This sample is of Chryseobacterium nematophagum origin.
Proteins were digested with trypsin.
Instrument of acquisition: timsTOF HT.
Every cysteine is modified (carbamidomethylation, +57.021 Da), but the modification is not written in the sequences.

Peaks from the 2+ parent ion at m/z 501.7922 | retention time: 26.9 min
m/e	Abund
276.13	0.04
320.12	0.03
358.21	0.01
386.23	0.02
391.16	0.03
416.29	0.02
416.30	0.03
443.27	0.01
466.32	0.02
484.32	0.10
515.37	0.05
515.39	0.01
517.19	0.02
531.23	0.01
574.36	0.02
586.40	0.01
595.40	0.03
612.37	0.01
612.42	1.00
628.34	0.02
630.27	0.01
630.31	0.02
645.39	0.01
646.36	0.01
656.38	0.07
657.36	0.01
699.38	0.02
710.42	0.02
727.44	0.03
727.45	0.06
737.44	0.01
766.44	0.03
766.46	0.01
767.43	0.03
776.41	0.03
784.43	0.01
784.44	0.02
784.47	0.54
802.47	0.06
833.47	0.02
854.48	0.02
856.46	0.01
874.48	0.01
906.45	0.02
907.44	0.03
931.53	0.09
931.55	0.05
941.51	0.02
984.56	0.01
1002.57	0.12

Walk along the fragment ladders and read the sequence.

Precursor: m/z 501.7922; charge: 2+; neutral mass: 1001.570 Da.

y ladder, starting at 19.018 for water plus a proton, read from the C-terminus:
y 416.30: +397.28 = an open gap
y 515.37: +99.07 = V
y 612.42: +97.05 = P
y 727.45: +115.03 = D
y 784.47: +57.02 = G
y 931.53: +147.06 = F
Interval from the last y ion to the full peptide (MH+): 71.05 = A

Starting from a proton (1.007), the b series reads from the N-terminus:
b 276.13: +275.12 = tentatively F + Q, or K + M(+15.99), order unknown
b 391.16: +115.03 = D
b 856.46: +465.30 = an open gap
Final b -> MH+ less water: 128.11 = K

Joining the ladders at b 856.46 and y 416.30: 269.18 = tentatively L/I + R, order unknown

Result: AFGDPV{269.18}K, incomplete where a mass is shown.

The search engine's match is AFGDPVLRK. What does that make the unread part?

LR accounts for the 269.18 gap (calc. 269.185).
Its calculated mass is 1001.566 Da, and the precursor gives 1001.570.

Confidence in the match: 99%
Marked peaks: {"y5": 612.42, "y7": 784.47, "prec": 1002.57, "y8": 931.53, "y6": 727.45, "y4": 515.37, "b3": 276.13, "y5-NH3": 595.40, "y3": 416.30, "y7-NH3": 767.43, "b4": 391.16, "int(FGD)": 320.12, "int(PVLR)": 466.32, "y6-NH3": 710.42, "b8": 856.46, "y7-H2O": 766.46}